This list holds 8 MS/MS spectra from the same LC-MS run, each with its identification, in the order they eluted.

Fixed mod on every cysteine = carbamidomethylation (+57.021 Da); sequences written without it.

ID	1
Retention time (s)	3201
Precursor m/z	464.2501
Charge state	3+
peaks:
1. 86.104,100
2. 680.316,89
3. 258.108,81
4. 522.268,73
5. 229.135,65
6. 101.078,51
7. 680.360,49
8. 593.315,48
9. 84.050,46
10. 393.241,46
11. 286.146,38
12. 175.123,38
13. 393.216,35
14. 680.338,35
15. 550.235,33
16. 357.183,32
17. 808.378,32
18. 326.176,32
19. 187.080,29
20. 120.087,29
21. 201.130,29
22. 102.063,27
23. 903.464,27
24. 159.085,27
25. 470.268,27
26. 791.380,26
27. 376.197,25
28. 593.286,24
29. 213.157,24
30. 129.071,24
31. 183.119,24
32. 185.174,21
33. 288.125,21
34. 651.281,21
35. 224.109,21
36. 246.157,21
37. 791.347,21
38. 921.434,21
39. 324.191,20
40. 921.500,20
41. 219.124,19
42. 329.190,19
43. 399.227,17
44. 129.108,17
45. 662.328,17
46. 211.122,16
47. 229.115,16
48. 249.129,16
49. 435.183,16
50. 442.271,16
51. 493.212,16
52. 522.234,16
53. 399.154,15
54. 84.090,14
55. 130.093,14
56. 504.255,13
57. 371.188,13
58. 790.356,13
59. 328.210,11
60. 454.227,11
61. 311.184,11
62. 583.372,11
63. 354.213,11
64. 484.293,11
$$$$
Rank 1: IGEVALQSAEFAR
Match probability: 99%
PTMs: none
Formula: C61H99N17O20
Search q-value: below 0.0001
Peak assignments:
| m/z | ion |
|---|---|
| 175.123 | y1 +R |
| 246.157 | y2 +A |
| 393.216 | y3 +F |
| 522.268 | y4 +E |
| 593.315 | y5 +A |
| 680.338 | y6 +S |
| 808.378 | y7 +Q |
| 921.500 | y8 +L |
| 399.227 | b4 |
| 470.268 | b5 +A |
| 229.135 | y2-NH3 |
| 376.197 | y3-NH3 |
| 504.255 | y4-H2O |
| 662.328 | y6-H2O |
| 790.356 | y7-H2O |
| 791.380 | y7-NH3 |
| 903.464 | y8-H2O |
| 442.271 | a5 |
| 286.146 | internal GEV |
| 288.125 | internal SAE |
| 357.183 | internal GEVA |
| 435.183 | internal SAEF |

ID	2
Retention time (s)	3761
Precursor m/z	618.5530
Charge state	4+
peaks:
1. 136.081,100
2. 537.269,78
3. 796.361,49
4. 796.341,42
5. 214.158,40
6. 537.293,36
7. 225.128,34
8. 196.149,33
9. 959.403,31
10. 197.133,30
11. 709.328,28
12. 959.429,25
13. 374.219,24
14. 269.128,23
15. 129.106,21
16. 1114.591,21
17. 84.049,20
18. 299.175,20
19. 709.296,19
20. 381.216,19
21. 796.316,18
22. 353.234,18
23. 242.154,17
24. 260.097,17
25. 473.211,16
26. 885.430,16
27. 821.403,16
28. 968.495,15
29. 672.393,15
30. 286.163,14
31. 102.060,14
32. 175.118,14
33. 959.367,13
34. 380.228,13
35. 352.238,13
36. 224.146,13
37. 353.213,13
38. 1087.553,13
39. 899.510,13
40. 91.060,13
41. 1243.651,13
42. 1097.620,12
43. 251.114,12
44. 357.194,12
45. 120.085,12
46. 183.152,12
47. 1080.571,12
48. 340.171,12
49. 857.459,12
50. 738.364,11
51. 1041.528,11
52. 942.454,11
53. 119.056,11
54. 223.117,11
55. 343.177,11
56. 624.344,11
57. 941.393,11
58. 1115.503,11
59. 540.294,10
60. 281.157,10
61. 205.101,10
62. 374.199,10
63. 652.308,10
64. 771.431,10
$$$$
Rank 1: QLGVFGERPIANTEYSGDYAQR
Match probability: 90%
PTMs: none
Formula: C108H163N31O36
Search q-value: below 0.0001
Peak assignments:
| m/z | ion |
|---|---|
| 175.118 | y1 +R |
| 374.219 | y3 +AQ |
| 537.269 | y4 +Y |
| 652.308 | y5 +D |
| 709.328 | y6 +G |
| 796.361 | y7 +S |
| 959.429 | y8 +Y |
| 1115.503 | y20++ |
| 242.154 | b2 +QL |
| 299.175 | b3 +G |
| 1097.620 | b10 |
| 286.163 | y2-NH3 |
| 357.194 | y3-NH3 |
| 941.393 | y8-H2O |
| 224.146 | b2-H2O |
| 225.128 | b2-NH3 |
| 281.157 | b3-H2O |
| 380.228 | b4-H2O |
| 381.216 | b4-NH3 |
| 1080.571 | b10-NH3 |
| 540.294 | b10-H2O++ |
| 214.158 | a2 |
| 343.177 | internal GER |

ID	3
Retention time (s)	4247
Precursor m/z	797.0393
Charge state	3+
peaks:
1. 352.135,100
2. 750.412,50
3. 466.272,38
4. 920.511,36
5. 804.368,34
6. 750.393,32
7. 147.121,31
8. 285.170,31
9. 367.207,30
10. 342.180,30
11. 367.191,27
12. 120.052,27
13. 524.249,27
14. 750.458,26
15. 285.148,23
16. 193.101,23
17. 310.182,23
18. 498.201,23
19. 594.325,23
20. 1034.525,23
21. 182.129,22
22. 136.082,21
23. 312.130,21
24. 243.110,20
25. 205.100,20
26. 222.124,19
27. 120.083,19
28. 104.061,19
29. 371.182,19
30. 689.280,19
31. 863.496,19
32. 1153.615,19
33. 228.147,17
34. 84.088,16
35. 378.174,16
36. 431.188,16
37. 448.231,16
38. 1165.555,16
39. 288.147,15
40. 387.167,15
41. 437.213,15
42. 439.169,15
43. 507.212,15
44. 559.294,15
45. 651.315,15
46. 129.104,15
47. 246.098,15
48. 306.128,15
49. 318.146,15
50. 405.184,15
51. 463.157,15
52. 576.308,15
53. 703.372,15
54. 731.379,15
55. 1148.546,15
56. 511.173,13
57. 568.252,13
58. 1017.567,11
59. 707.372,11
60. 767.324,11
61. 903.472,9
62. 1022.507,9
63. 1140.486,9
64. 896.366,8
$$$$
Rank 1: FGM[Oxidation]ISSQTNNGAMNGIGVQVGYK
Match probability: 98%
PTMs: oxidation on M3
Formula: C101H161N29O34S2
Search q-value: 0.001
Peak assignments:
| m/z | ion |
|---|---|
| 310.182 | y2 +YK |
| 367.191 | y3 +G |
| 466.272 | y4 +V |
| 594.325 | y5 +Q |
| 750.412 | y7 +GV |
| 863.496 | y8 +I |
| 920.511 | y9 +G |
| 1034.525 | y10 +N |
| 205.100 | b2 +FG |
| 352.135 | b3 +M[Oxidation] |
| 767.324 | b7 |
| 129.104 | y1-H2O |
| 903.472 | y9-NH3 |
| 1017.567 | y10-NH3 |
| 1148.546 | y11-NH3 |
| 243.110 | internal NGA |
| 318.146 | internal GM[Oxidation]I |
| 342.180 | internal NGIG |
| 387.167 | internal TNNG |
| 405.184 | internal GM[Oxidation]IS |
| 431.188 | internal SQTN |
| 120.083 | imm. F |

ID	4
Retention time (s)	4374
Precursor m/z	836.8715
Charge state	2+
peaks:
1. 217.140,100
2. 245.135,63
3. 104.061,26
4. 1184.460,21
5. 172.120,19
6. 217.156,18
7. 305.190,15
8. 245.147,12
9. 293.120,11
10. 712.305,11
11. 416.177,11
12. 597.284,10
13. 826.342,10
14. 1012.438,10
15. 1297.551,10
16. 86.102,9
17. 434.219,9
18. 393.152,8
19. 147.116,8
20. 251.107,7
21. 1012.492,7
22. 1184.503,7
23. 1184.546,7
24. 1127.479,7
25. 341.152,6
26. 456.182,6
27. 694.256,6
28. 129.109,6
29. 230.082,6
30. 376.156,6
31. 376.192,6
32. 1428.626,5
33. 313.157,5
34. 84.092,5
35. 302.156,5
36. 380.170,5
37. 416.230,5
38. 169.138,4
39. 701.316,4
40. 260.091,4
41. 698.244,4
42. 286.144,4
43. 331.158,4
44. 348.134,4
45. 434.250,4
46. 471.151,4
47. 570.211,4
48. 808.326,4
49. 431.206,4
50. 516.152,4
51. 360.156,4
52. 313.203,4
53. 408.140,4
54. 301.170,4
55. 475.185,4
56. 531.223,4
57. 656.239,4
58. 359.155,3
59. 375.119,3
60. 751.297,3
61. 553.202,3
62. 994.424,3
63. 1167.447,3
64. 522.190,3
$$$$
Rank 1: MLMIGDSVNDYESAK
Match probability: 99%
PTMs: none
Formula: C70H113N17O26S2
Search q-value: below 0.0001
Peak assignments:
| m/z | ion |
|---|---|
| 147.116 | y1 +K |
| 305.190 | y3 +SA |
| 434.219 | y4 +E |
| 597.284 | y5 +Y |
| 712.305 | y6 +D |
| 826.342 | y7 +N |
| 1012.438 | y9 +SV |
| 1127.479 | y10 +D |
| 1184.503 | y11 +G |
| 1297.551 | y12 +I |
| 1428.626 | y13 +M |
| 245.135 | b2 +ML |
| 376.156 | b3 +M |
| 416.230 | y4-H2O |
| 808.326 | y7-H2O |
| 994.424 | y9-H2O |
| 1167.447 | y11-NH3 |
| 217.140 | a2 |
| 260.091 | internal GDS |
| 302.156 | internal MIG |
| 359.155 | internal GDSV |
| 408.140 | internal DYE |
| 416.177 | internal DSVN |

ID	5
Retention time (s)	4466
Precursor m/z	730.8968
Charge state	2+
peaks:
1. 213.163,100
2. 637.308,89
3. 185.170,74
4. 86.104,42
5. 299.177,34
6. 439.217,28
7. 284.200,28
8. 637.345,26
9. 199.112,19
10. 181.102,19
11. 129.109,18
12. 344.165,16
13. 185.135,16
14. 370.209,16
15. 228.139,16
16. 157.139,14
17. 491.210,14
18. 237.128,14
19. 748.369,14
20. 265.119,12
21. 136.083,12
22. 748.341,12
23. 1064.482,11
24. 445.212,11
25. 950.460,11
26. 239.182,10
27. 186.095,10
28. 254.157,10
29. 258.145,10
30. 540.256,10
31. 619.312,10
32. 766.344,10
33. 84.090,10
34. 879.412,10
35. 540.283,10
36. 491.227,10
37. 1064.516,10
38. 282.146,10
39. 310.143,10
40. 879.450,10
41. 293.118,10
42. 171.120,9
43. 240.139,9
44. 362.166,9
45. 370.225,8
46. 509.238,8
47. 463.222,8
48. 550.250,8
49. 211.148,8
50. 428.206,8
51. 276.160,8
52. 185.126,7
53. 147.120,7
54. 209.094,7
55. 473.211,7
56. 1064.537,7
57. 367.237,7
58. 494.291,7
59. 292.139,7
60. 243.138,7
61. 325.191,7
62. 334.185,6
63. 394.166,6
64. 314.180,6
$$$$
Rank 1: VLAINALEPTYEK
Match probability: 99%
PTMs: none
Formula: C67H109N15O21
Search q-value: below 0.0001
Peak assignments:
| m/z | ion |
|---|---|
| 276.160 | y2 +EK |
| 439.217 | y3 +Y |
| 540.256 | y4 +T |
| 637.308 | y5 +P |
| 766.344 | y6 +E |
| 879.450 | y7 +L |
| 950.460 | y8 +A |
| 1064.516 | y9 +N |
| 213.163 | b2 +VL |
| 284.200 | b3 +A |
| 258.145 | y2-H2O |
| 619.312 | y5-H2O |
| 748.341 | y6-H2O |
| 494.291 | b5-NH3 |
| 185.170 | a2 |
| 185.126 | internal LA |
| 265.119 | internal TY |
| 362.166 | internal PTY |
| 370.209 | internal AINA |
| 428.206 | internal NALE |
| 491.210 | internal EPTY |

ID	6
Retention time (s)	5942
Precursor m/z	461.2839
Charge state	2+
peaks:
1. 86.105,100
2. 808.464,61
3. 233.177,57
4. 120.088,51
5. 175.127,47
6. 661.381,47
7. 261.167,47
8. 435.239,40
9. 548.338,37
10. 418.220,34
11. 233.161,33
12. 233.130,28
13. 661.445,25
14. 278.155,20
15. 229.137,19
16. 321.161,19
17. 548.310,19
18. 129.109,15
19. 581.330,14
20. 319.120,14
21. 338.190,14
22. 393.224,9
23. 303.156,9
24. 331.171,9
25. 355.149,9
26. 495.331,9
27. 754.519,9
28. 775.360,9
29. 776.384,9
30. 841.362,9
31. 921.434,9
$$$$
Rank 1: IFLIPYR
Match probability: 99%
PTMs: none
Formula: C47H72N10O9
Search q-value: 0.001
Peak assignments:
| m/z | ion |
|---|---|
| 338.190 | y2 +YR |
| 435.239 | y3 +P |
| 548.310 | y4 +I |
| 661.381 | y5 +L |
| 808.464 | y6 +F |
| 261.167 | b2 +IF |
| 321.161 | y2-NH3 |
| 418.220 | y3-NH3 |
| 233.161 | a2 |

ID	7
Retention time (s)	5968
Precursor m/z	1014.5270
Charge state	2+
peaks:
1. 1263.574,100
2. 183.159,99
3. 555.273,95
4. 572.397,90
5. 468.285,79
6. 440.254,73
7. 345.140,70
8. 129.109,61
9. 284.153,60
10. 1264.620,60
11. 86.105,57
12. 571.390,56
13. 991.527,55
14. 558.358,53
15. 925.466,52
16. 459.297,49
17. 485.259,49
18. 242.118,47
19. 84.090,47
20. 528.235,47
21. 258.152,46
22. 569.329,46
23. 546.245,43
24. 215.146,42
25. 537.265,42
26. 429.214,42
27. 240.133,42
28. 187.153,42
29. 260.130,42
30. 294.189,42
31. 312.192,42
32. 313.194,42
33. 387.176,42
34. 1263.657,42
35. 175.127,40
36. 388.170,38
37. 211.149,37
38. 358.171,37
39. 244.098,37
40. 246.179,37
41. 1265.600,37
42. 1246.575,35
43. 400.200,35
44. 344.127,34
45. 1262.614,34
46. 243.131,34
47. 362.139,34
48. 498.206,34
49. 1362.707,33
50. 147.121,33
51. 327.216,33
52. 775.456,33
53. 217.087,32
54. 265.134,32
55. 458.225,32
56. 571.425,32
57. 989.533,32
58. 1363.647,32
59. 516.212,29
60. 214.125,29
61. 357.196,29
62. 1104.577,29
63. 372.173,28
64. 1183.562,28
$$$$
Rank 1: KEPITQDLSTLEDVNVVK
Match probability: 90%
PTMs: none
Formula: C88H150N22O32
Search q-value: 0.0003
Peak assignments:
| m/z | ion |
|---|---|
| 246.179 | y2 +VK |
| 459.297 | y4 +NV |
| 558.358 | y5 +V |
| 258.152 | b2 +KE |
| 468.285 | b4 +PI |
| 569.329 | b5 +T |
| 925.466 | b8 +QDL |
| 240.133 | b2-H2O |

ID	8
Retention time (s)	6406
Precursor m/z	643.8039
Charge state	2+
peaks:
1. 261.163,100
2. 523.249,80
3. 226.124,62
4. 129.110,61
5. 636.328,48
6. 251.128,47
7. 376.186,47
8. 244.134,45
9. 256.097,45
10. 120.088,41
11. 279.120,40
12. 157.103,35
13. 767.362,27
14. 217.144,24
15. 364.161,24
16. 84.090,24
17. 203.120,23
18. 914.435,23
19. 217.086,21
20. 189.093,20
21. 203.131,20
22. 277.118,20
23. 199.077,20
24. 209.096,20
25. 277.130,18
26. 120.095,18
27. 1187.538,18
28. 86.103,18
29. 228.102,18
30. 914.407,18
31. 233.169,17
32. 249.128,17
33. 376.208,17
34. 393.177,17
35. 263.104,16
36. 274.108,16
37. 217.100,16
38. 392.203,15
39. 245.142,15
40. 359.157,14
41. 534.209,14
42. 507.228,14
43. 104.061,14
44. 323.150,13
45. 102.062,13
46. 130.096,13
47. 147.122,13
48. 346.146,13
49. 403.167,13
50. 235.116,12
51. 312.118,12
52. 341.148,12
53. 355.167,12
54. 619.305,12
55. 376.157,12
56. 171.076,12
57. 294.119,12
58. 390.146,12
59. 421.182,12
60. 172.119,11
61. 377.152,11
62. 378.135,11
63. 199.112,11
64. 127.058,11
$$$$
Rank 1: VGSEFMLFDNK
Match probability: 99%
PTMs: none
Formula: C58H87N13O18S
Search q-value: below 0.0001
Peak assignments:
| m/z | ion |
|---|---|
| 261.163 | y2 +NK |
| 376.186 | y3 +D |
| 523.249 | y4 +F |
| 636.328 | y5 +L |
| 767.362 | y6 +M |
| 914.435 | y7 +F |
| 1187.538 | y10 +GSE |
| 157.103 | b2 +VG |
| 244.134 | b3 +S |
| 359.157 | y3-NH3 |
| 619.305 | y5-NH3 |
| 226.124 | b3-H2O |
| 355.167 | b4-H2O |
| 392.203 | internal FML |
| 507.228 | internal MLFD |
| 245.142 | b3 isotope |

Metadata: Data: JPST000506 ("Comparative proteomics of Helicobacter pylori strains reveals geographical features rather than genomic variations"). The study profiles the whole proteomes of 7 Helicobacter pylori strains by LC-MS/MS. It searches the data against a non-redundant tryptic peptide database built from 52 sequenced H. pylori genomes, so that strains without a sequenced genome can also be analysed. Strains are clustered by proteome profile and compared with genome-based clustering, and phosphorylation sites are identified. The sample was digested using trypsin.